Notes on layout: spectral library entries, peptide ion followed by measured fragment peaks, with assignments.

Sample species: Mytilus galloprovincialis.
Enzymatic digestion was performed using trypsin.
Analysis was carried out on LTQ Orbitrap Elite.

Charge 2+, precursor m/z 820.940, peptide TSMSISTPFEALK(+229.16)
  104.052;28 [M immonium]
  110.071;5
  120.080;8 [F immonium]
  136.075;13
  143.081;6
  159.091;5
  161.092;22 [a2]
  171.076;14 [b2-H2O]
  173.128;15
  175.118;11
  189.086;31 [b2]
  191.084;9
  201.069;8
  201.123;10
  217.132;19
  219.079;20
  230.170;76 [tag ion]
  245.128;15
  245.181;5
  248.180;5
  251.246;66
  253.241;100
  255.247;67
  255.260;74
  259.262;36
  259.274;34
  261.268;39
  268.129;5
  270.144;5 [internal-SIS-H2O]
  277.118;6
  288.100;21 [internal-SMS-H2O]
  288.155;6 [internal-SIS]
  302.116;23 [b3-H2O]
  306.111;12 [internal-SMS]
  327.109;6
  330.269;6
  335.149;10
  341.144;6
  344.211;6
  371.137;8
  374.169;16 [internal-PFE]
  376.275;53 [y1]
  389.147;26 [b4-H2O]
  407.157;6 [b4]
  473.326;7
  489.359;36 [y2]
  560.395;36 [y3]
  605.311;5
  689.437;25 [y4]
  701.708;5
  836.507;17 [y5]
  922.427;4
  933.558;66 [y6]
  1020.823;6
  1024.526;5
  1034.610;4 [y7]
  1095.694;6
  1121.636;16 [y8]
  1235.474;5
  1292.194;6
  1393.203;5
  1479.977;5
  1579.047;6
  1622.946;6
How sure: 99%

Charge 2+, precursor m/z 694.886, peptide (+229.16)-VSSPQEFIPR
  110.071;7
  115.086;7
  120.080;21 [F immonium]
  136.075;17
  140.081;4
  158.092;5 [y1-NH3]
  173.149;5
  175.119;18 [y1]
  186.153;6
  188.160;9
  212.139;3
  226.118;17
  229.166;5
  230.170;100 [tag ion]
  248.180;4
  251.247;54
  253.253;66
  255.144;28 [y2-NH3]
  257.255;62
  257.267;58
  259.261;62
  259.273;70
  272.171;35 [y2]
  301.243;22 [a1]
  315.258;4
  329.237;15 [b1]
  338.134;3
  343.254;4
  351.310;5
  355.160;27 [internal-PQE]
  359.214;4
  376.275;14
  385.255;4 [y3]
  416.269;11 [b2]
  442.191;4 [internal-SPQE]
  473.328;8
  474.234;4
  475.305;9 [a3]
  485.290;6 [b3-H2O]
  487.267;4
  489.356;4
  502.228;15 [internal-PQEF]
  503.301;43 [b3]
  529.222;4
  532.322;18 [y4]
  615.310;4 [internal-PQEFI]
  655.327;16
  700.415;4 [a5]
  728.412;18 [b5]
  818.388;7
  829.462;15 [a6]
  857.454;45 [b6]
  886.474;18 [y7]
  973.506;5 [y8]
  976.532;7 [a7]
  1004.520;9 [b7]
  1060.538;27 [y9]
  1159.604;9
  1213.611;6
  1216.619;5
  1230.640;11
  1231.640;44
  1233.650;35
  1388.769;11 [prec]
How sure: 99%

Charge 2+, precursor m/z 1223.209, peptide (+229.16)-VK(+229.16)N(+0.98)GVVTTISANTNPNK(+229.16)
  220.060;6
  230.169;100 [tag ion]
  251.245;56
  253.252;86
  255.246;42
  255.259;41
  257.253;59
  259.260;44
  259.273;62
  261.267;81
  278.983;6
  291.712;7
  301.241;7 [a1]
  329.236;18 [b1]
  334.470;7
  338.782;6
  368.210;6
  368.582;8
  368.900;7
  376.273;24 [y1]
  412.922;7
  490.314;7 [y2]
  587.367;71 [y3]
  598.840;7
  658.073;7
  658.499;8 [a2]
  661.401;7
  661.916;8
  686.493;24 [b2]
  701.407;10 [y4]
  704.502;20
  729.532;10
  737.324;7
  761.493;6
  768.342;10
  801.517;97 [b3]
  801.611;8
  807.722;7
  811.501;7
  842.631;7
  858.543;7 [b4]
  865.322;9
  929.603;9
  951.593;7
  957.612;10 [b5]
  1013.643;10
  1162.043;10
  1177.517;8
  1188.254;8
  1202.633;8
  1221.078;9
  1297.476;8
  1347.284;8
  1368.968;9
  1444.166;9
  1466.154;9
  1467.334;10
  1501.125;12
  1501.307;10
  1644.886;16 [y14]
  1779.377;12
  1851.361;12
  1862.825;11
  1961.964;10
How sure: 99%

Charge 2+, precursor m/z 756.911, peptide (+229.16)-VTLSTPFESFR
  110.070;15
  120.080;17 [F immonium]
  136.075;5
  158.091;10 [y1-NH3]
  173.148;4
  175.117;25 [y1]
  186.152;7
  187.143;6
  188.158;5
  207.111;10
  217.132;12
  230.168;100 [tag ion]
  245.127;8
  248.179;7
  251.246;50
  253.252;66
  255.144;8
  255.259;48
  257.253;58
  259.260;53
  259.272;48
  276.165;10
  301.241;22 [a1]
  305.159;11 [y2-NH3]
  322.185;5 [y2]
  328.163;4
  329.236;18 [b1]
  351.309;5
  374.167;11 [internal-PFE]
  376.273;6
  386.256;5
  409.215;15 [y3]
  430.283;14 [b2]
  461.199;5 [internal-PFES]
  530.347;5
  539.335;4
  543.365;9 [b3]
  547.312;4
  612.385;7 [b4-H2O]
  630.397;17 [b4]
  678.902;4
  703.447;7 [a5]
  713.432;14 [b5-H2O]
  731.443;19 [b5]
  765.344;10 [y6-NH3]
  782.374;13 [y6]
  902.109;4
  970.451;7 [y8]
  1083.532;5 [y9]
  1140.552;5
  1184.573;18 [y10]
  1271.781;5
  1283.636;8
  1312.637;6
  1320.621;4
  1338.682;4
  1347.095;5
  1354.664;8
  1355.693;15
  1356.679;6
  1357.691;21
  1369.600;4
  1410.533;5
  1446.783;5
How sure: 99%